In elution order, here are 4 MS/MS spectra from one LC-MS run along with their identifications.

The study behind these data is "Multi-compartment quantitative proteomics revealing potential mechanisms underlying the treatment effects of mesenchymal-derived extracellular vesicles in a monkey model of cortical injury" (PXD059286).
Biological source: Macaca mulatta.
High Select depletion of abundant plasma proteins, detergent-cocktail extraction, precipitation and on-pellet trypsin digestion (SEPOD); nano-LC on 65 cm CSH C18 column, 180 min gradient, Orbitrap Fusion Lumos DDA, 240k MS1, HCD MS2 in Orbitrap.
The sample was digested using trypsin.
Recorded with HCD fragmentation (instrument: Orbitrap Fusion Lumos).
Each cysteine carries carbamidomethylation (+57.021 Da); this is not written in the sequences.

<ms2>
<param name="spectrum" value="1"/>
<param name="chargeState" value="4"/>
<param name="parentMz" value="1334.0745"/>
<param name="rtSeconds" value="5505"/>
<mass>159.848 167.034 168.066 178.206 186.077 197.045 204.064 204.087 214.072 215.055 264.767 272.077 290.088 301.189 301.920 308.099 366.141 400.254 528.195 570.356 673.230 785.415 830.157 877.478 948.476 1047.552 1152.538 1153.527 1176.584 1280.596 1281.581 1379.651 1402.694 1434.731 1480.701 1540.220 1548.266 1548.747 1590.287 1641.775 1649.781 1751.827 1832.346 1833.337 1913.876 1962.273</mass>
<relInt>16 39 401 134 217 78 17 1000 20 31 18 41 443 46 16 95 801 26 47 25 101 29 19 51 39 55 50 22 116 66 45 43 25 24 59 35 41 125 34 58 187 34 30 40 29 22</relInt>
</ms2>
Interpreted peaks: 301.189 (y3 +GPK), 400.254 (y4 +V), 570.356 (y6 +GI), 877.478 (y9 +SGY), 1152.538 (y11 +CD), 1280.596 (y12 +Q), 1379.651 (y13 +V), 1480.701 (y14 +T), 785.415 (b7), 948.476 (b8 +Y), 1047.552 (b9 +V), 1176.584 (b10 +E), 1402.694 (b12 +PE), 1153.527 (b20 2+), 168.066 (ox HexNAc-2H2O), 186.077 (ox HexNAc-H2O), 204.087 (ox HexNAc), 290.088 (ox NeuGc-H2O), 308.099 (ox NeuGc), 366.141 (ox HexHexNAc), 528.195 (ox Hex2HexNAc), 1548.266 (Y0 2+), 1649.781 (Y1 2+), 1832.346 (Y3 2+)
Putative peptide: LSVDKNQYVEPEN[Glycan:HexNAc4Hex5NeuGc2]VTVQCDSGYGIVGPK selected as M+1
Confidence: strong
Calculated monoisotopic mass: 5331.2540 Da
Bonds covered: 14 of 27
Observed mass: 5332.269 Da (M+1 peak)
Residues the ladder does not order: L1-Q7, P11-E12, N13-V14, C18-D19, G21-Y22, G23-I24, G26-K28

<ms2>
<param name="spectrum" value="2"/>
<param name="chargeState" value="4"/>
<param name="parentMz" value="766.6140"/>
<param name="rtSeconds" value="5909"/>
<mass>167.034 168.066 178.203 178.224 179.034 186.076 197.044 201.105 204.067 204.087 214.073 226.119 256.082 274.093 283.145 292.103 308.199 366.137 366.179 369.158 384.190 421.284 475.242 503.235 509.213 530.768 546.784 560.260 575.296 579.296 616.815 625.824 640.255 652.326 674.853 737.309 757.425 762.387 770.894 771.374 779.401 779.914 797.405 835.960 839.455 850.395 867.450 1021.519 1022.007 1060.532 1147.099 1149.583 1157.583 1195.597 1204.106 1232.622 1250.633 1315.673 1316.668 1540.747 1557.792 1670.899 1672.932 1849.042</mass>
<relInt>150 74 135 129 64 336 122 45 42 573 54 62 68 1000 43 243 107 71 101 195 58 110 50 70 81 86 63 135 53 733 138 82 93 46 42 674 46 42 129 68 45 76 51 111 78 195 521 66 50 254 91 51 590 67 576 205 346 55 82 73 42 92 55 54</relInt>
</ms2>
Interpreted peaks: 509.213 (y4), 640.255 (y5 +M), 737.309 (y6 +P), 369.158 (y6 2+), 850.395 (y7 +L), 1060.532 (y9 +PL), 530.768 (y9 2+), 1157.583 (y10 +P), 579.296 (y10 2+), 770.894 (y14 2+), 1021.519 (y19 2+), 366.179 (b3 +DHL), 503.235 (b4 +H), 560.260 (b5 +G), 867.450 (b8 +PPL), 546.784 (b10 2+ +PQ), 1149.583 (b11 +G), 575.296 (b11 2+), 1250.633 (b12 +T), 625.824 (b12 2+), 1670.899 (b16), 835.960 (b16 2+), 1232.622 (b12-H2O), 616.815 (b12-H2O 2+), 475.242 (a4), 839.455 (a8), 168.066 (ox HexNAc-2H2O), 186.076 (ox HexNAc-H2O), 204.087 (ox HexNAc), 274.093 (ox NeuAc-H2O), 292.103 (ox NeuAc), 366.137 (ox HexHexNAc), 1204.106 (Y0 2+), 226.119 (int(PQ)), 308.199 (int(PPL)), 384.190 (int(PQGT)), 421.284 (int(PPLL))
Putative peptide: DHLHGPPLPQGTPPLLPMSCSR with O-linked sugar of composition HexNAc1Hex1NeuAc1 (+656.228 Da); the site is not settled
Confidence: strong
Observed mass: 3062.427 Da

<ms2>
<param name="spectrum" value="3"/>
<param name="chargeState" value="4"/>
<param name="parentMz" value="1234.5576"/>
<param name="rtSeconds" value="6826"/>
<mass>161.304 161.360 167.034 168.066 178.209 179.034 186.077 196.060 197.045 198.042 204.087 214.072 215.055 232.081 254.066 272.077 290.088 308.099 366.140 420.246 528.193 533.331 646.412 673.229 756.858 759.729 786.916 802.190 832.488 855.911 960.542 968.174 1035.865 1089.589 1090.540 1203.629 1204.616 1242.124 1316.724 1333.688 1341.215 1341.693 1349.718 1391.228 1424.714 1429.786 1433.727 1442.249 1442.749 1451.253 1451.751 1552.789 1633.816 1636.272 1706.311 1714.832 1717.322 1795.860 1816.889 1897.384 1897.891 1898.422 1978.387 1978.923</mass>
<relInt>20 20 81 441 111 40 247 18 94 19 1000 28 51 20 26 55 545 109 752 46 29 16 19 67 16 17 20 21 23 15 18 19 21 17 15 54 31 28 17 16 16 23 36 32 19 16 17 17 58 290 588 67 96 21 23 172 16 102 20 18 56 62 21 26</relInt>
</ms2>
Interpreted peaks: 420.246 (y4), 533.331 (y5 +L), 646.412 (y6 +L), 832.488 (y7 +W), 960.542 (y8 +Q), 1089.589 (y9 +E), 1203.629 (y10 +N), 1316.724 (y11 +I), 1429.786 (y12 +L), 168.066 (ox HexNAc-2H2O), 186.077 (ox HexNAc-H2O), 204.087 (ox HexNAc), 290.088 (ox NeuGc-H2O), 308.099 (ox NeuGc), 366.140 (ox HexHexNAc), 528.193 (ox Hex2HexNAc), 1349.718 (Y0 2+), 1451.253 (Y1 2+), 1552.789 (Y2 2+), 1633.816 (Y3 2+), 1714.832 (Y4 2+), 1795.860 (Y5 2+), 1451.751 (Y1 2+ isotope)
Putative peptide: MVSRHN[Glycan:HexNAc4Hex5NeuGc2]LTTGATLINEQWLLTTAK
Confidence: strong
Calculated monoisotopic mass: 4934.1895 Da
Bonds covered: 9 of 23
Observed mass: 4934.201 Da
Residues the ladder does not order: M1-T12, T21-K24

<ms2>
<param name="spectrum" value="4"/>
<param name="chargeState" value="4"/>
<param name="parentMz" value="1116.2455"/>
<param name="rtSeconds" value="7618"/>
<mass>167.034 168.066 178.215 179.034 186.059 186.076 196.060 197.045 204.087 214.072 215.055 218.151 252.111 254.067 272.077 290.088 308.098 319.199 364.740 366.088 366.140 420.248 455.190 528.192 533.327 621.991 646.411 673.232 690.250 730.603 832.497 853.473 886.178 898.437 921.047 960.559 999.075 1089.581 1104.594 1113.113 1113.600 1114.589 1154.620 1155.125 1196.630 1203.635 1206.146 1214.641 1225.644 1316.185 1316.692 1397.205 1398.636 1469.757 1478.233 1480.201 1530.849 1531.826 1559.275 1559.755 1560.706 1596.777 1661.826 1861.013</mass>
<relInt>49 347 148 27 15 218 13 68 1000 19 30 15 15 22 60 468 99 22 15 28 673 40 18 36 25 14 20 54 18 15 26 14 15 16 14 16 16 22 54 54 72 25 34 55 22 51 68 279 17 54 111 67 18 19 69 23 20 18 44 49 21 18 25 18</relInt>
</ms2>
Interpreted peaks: 218.151 (y2 +AK), 319.199 (y3 +T), 420.248 (y4 +T), 533.327 (y5 +L), 646.411 (y6 +L), 832.497 (y7 +W), 960.559 (y8 +Q), 1089.581 (y9 +E), 1203.635 (y10 +N), 1530.849 (y13 +TLI), 1861.013 (y17), 252.111 (b2 +HN), 168.066 (ox HexNAc-2H2O), 186.076 (ox HexNAc-H2O), 204.087 (ox HexNAc), 290.088 (ox NeuGc-H2O), 308.098 (ox NeuGc), 366.140 (ox HexHexNAc), 528.192 (ox Hex2HexNAc), 1113.113 (Y0 2+), 1214.641 (Y1 2+), 1316.185 (Y2 2+), 1397.205 (Y3 2+), 1478.233 (Y4 2+), 1559.275 (Y5 2+), 1316.692 (Y2 2+ isotope)
Putative peptide: HN[Glycan:HexNAc4Hex5NeuGc2]LTTGATLINEQWLLTTAK
Confidence: strong
Calculated monoisotopic mass: 4460.9475 Da
Bonds covered: 12 of 19
Observed mass: 4460.953 Da
Residues the ladder does not order: H1-N2, T4-A7, T8-I10, A19-K20